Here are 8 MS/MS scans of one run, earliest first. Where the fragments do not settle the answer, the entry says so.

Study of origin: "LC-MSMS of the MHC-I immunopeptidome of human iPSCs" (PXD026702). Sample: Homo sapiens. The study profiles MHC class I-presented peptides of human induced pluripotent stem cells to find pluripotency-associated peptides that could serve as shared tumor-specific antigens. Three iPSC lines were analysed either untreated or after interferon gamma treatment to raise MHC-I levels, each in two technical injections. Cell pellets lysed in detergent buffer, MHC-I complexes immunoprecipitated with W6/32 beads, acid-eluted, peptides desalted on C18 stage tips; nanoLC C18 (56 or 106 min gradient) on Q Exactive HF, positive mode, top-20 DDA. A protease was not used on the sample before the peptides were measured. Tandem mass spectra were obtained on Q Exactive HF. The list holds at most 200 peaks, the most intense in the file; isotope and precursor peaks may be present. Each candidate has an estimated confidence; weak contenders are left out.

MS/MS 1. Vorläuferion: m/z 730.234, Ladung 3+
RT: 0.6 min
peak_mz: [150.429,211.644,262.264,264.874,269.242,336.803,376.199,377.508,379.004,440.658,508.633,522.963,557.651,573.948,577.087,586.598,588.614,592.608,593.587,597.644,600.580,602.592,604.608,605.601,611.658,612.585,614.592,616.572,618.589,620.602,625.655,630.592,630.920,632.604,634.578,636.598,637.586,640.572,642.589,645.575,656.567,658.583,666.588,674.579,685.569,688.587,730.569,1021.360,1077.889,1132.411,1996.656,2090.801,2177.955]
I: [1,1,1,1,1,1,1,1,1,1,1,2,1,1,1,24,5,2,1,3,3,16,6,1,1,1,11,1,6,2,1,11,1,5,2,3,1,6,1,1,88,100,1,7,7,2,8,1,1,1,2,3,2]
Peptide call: no confident match

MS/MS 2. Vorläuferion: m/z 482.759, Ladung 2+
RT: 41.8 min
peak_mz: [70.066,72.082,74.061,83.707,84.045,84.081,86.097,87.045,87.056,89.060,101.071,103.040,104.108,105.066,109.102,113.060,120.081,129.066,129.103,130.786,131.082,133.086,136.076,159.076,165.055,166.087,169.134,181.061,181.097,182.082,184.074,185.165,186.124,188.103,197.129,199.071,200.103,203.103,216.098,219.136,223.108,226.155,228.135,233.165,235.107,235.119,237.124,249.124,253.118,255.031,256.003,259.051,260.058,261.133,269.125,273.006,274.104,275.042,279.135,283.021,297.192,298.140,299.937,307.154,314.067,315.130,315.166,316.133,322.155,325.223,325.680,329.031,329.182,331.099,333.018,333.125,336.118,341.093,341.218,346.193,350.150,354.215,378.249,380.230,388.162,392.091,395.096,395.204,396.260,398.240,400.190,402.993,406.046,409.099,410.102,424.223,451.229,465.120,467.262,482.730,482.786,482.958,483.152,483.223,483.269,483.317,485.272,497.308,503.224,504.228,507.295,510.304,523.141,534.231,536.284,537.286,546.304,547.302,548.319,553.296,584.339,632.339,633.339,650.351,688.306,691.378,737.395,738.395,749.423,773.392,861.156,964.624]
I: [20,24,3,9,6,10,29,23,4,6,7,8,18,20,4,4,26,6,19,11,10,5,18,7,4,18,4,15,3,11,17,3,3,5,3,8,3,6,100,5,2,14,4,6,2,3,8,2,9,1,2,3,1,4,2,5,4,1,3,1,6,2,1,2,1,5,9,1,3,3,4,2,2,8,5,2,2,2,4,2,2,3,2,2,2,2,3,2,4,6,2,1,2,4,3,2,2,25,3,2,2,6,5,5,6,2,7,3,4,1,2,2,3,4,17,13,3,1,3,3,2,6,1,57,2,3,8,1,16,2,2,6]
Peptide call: SQVPKATSF, 0.90
Mods: none | Elemental formula: C43H69N11O14 | Calculated monoisotopic mass: 963.5025 Da | Explained intensity: 39% | Cleavages seen: 5 of 8 | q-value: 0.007 | Protein match: Adhesion G-protein coupled receptor G2 (ADGRG2, Q8IZP9)
Labelled peaks: b2 216.098, y6 650.351, imm(F) 120.081, imm(V) 72.082, imm(P) 70.066, y1 166.087, y7 749.423, imm(K-NH3) 84.081, y2 253.118, b3 315.166, b2-NH3 199.071, internal PKATS 485.272, imm(Q) 101.071, y6-H2O 632.339, internal PKAT 398.240, internal PKA 297.192, imm(Q-NH3) 84.045, a2 188.103, internal VPKA 396.260, y6^2 325.680, y5 553.296, imm(T) 74.061, internal VPK 325.223, y2-H2O 235.107, b3-NH3 298.140, y6-H2O M+1 633.339

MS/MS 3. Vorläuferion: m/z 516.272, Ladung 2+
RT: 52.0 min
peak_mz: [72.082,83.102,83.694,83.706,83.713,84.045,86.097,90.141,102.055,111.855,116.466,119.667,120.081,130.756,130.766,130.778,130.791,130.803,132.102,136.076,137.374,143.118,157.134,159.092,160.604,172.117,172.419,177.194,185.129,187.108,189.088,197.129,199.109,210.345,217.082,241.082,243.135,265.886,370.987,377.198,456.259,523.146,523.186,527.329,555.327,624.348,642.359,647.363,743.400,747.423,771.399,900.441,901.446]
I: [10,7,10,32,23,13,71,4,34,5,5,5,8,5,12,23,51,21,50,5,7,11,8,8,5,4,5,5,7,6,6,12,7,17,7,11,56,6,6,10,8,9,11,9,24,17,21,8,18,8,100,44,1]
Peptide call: ALRDVSEEL, 0.95
Mods: none | Elemental formula: C43H74N12O17 | Calculated monoisotopic mass: 1030.5295 Da | Explained intensity: 57% | Cleavages seen: 6 of 8 | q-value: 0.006 | Protein match: Alpha-taxilin (TXLNA, P40222)
Labelled peaks: b7 771.399, imm(L/I) 86.097, y2-H2O 243.135, y1 132.102, b8 900.441, imm(E) 102.055, b5 555.327, b6 642.359, b6-H2O 624.348, imm(E-H2O) 84.045, imm(V) 72.082, b7-H2O^2 377.198, a5 527.329, a2 157.134, b4 456.259, internal SE 217.082, b2 185.129, internal VS 187.108, internal SE-CO 189.088, b8 M+1 901.446

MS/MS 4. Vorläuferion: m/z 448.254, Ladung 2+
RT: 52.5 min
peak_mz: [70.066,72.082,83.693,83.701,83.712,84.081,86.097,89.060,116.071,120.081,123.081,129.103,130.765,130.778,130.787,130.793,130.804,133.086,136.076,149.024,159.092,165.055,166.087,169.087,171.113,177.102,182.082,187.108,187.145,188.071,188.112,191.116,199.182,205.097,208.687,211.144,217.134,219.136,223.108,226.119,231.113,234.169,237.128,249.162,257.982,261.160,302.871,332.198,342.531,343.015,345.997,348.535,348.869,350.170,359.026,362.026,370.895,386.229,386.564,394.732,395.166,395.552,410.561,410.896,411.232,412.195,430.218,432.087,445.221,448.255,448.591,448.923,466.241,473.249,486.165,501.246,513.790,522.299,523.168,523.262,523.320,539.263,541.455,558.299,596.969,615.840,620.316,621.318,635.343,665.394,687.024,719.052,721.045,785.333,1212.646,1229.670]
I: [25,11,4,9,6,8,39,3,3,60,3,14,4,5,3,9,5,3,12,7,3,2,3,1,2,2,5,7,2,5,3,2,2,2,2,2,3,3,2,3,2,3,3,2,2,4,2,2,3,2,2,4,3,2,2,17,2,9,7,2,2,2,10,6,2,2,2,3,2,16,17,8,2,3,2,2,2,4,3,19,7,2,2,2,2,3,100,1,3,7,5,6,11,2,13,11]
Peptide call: unidentified

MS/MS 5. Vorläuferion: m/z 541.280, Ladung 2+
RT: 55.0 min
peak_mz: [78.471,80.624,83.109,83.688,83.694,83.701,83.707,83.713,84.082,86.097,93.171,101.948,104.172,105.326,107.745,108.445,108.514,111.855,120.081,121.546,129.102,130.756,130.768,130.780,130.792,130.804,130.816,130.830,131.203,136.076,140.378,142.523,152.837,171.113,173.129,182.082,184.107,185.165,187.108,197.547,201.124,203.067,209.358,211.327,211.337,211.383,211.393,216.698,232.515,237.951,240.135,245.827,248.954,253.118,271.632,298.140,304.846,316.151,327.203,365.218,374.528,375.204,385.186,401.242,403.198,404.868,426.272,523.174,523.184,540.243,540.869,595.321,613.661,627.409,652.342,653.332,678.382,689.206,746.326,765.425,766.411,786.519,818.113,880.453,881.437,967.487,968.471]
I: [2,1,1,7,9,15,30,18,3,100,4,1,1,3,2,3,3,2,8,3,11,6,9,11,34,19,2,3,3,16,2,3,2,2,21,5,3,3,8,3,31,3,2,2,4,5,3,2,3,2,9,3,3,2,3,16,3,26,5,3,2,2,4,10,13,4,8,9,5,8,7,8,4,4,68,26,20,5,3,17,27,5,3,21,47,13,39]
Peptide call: ISDLIRDSY, 0.80; LSDIDSRYI, 0.10
Labelled peaks, taking the likeliest candidate: imm(L/I) 86.097, y7 881.437, y8 968.471, b2 201.124, y6 766.411, y5 653.332, b3 316.151, a2 173.129, imm(Y) 136.076, b3-H2O 298.140, y1 182.082, internal SD 203.067

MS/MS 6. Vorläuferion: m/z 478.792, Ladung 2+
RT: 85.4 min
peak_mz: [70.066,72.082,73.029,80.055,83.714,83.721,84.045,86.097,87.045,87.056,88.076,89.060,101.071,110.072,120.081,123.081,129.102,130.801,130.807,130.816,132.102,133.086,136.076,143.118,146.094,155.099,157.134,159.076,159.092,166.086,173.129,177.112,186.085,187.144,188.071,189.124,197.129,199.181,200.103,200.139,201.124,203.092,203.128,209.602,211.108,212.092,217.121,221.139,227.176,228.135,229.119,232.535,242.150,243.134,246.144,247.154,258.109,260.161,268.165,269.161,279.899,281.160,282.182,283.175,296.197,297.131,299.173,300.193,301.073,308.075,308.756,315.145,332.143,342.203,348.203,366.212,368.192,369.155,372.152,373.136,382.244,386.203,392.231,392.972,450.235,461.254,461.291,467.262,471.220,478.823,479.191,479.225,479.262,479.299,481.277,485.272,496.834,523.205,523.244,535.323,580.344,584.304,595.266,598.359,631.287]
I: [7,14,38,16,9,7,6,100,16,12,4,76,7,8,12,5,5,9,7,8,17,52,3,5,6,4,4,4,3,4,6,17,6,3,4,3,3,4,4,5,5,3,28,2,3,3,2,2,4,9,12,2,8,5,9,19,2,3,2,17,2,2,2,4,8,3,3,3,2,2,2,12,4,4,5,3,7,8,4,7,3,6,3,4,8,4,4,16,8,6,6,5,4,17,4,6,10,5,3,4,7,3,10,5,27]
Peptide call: QAVSVILNL, 0.95
Mods: none | Elemental formula: C43H77N11O13 | Calculated monoisotopic mass: 955.5702 Da | Explained intensity: 27% | Cleavages seen: 7 of 8 | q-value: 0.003 | Protein match: Transcription factor E2-alpha (TCF3, P15923)
Labelled peaks: imm(L/I) 86.097, y1 132.102, b5-H2O 467.262, imm(V) 72.082, imm(N) 87.056, y2-NH3 229.119, y2 246.144, y2-H2O 228.135, a1 101.071, b6-H2O 580.344, b4-H2O 368.192, b5 485.272, imm(Q-NH3) 84.045, b4 386.203, b6 598.359, y3-NH3 342.203, b2 200.103, b3 299.173, internal SVI 300.193, internal SVI-H2O 282.182, b3-H2O 281.160

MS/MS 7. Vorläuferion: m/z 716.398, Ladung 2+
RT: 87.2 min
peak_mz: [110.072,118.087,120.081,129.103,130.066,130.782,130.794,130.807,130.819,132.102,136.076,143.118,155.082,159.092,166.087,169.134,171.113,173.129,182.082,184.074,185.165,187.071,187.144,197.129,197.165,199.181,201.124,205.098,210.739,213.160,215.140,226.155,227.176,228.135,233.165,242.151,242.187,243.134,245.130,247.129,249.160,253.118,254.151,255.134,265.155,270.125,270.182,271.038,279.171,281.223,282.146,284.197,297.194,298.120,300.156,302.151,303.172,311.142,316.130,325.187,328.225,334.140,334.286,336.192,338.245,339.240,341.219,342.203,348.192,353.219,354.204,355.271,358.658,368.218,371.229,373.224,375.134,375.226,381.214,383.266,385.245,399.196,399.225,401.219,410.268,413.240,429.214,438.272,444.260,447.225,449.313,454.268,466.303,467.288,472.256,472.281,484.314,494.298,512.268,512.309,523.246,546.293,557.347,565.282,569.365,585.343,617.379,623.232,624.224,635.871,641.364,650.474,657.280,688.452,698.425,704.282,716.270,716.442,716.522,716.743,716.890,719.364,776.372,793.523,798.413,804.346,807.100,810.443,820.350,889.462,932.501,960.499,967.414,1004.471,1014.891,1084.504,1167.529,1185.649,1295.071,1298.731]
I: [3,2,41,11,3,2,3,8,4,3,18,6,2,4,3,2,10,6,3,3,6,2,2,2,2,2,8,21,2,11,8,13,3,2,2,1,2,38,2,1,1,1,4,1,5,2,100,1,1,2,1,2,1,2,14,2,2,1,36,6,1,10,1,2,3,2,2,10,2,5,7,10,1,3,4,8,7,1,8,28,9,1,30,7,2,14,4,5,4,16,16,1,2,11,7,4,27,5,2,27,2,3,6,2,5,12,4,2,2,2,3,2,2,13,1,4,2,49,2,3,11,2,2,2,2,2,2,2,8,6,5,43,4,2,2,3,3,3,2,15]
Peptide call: no peptide assigned

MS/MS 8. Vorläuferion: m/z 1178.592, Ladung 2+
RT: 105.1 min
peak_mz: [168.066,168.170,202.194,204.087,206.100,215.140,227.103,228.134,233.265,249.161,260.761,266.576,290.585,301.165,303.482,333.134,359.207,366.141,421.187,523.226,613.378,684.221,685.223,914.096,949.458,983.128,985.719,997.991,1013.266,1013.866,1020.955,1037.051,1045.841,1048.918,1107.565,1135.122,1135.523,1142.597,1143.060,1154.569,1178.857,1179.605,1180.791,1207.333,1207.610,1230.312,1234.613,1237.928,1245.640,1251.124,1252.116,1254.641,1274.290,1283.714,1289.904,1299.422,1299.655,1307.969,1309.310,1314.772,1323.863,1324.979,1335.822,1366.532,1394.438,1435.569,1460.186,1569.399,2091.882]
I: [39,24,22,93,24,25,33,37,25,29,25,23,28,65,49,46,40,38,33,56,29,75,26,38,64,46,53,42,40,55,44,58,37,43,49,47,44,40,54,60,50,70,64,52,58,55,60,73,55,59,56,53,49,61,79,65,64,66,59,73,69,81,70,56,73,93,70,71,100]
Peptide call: not identified